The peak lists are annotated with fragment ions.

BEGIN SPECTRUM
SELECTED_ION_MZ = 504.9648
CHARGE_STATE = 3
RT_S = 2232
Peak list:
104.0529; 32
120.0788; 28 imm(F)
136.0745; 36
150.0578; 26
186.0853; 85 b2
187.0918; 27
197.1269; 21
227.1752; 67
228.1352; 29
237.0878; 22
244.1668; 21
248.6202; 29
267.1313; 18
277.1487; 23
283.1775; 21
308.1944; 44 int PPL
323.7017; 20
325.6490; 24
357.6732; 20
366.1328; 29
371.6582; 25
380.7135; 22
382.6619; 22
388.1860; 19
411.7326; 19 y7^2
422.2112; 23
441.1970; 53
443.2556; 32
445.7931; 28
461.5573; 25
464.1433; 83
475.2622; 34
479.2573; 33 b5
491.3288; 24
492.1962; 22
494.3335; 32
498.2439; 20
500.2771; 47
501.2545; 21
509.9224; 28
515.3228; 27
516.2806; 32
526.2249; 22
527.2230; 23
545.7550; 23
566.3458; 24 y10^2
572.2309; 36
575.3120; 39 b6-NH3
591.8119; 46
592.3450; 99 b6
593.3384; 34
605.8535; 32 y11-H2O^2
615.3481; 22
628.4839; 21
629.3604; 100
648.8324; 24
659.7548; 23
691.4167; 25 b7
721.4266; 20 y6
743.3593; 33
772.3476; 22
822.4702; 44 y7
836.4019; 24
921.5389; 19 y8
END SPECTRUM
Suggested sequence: GQVPPLVTTNFLVK [0.90]
Modified residues: none
Matched intensity: 25%
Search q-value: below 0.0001
Order taken from the database: G1-Q2, V3-P4, T9-K14

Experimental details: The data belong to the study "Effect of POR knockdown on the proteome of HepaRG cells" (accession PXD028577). Sample: Homo sapiens. Cleaved with trypsin. Spectra were acquired on 6550 iFunnel Q-TOF LC/MS.